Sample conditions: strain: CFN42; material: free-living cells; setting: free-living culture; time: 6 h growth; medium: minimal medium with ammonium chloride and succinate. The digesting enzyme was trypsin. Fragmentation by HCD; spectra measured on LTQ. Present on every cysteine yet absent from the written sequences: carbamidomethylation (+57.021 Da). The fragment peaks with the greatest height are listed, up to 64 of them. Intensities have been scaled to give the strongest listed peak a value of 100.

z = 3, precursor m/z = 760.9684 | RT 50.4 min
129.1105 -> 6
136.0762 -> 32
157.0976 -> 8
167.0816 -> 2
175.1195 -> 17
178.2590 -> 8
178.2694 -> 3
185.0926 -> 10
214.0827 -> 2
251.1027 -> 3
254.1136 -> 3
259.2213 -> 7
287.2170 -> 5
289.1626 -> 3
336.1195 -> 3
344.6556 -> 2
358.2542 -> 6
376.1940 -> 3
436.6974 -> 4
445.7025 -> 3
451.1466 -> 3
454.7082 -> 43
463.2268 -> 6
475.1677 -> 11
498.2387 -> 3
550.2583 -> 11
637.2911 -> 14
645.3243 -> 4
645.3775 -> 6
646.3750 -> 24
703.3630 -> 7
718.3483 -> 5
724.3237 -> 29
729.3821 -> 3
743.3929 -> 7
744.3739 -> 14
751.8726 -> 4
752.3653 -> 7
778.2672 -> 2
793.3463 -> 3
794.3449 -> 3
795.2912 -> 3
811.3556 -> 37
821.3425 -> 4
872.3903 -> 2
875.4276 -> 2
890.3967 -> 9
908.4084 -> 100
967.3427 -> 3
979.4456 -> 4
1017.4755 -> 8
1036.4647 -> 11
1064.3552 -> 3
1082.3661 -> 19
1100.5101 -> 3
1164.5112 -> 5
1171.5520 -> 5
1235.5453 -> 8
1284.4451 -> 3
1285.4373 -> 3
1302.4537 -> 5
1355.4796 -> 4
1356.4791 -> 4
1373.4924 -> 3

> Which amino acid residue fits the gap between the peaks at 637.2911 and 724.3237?
It works out to 87.0326, which fits serine (S) (residue mass 87.0320).

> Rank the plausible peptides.
- GSSGGGNDYGDDYGAPSSSSSSNR: 99%

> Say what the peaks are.
908.4084 y9
454.7082 y9 2+
811.3556 y8
136.0762 immonium Y
724.3237 y7
1082.3661 b12
175.1195 y1
637.2911 y6
550.2583 y5
1036.4647 y11
185.0926 int PS
890.3967 y9-H2O
157.0976 int PS-CO
463.2268 y4
1302.4537 b14
1356.4791 b15-H2O isotope
1355.4796 b15-H2O
979.4456 y10
289.1626 y2
1285.4373 b14-NH3
1064.3552 b12-H2O
967.3427 b11
445.7025 y9-H2O 2+
336.1195 int DYG
1284.4451 b14-H2O
1373.4924 b15
376.1940 y3
795.2912 b9
451.1466 int DYGD
793.3463 y8-H2O
167.0816 int PS-H2O
214.0827 b3-H2O
778.2672 b9-NH3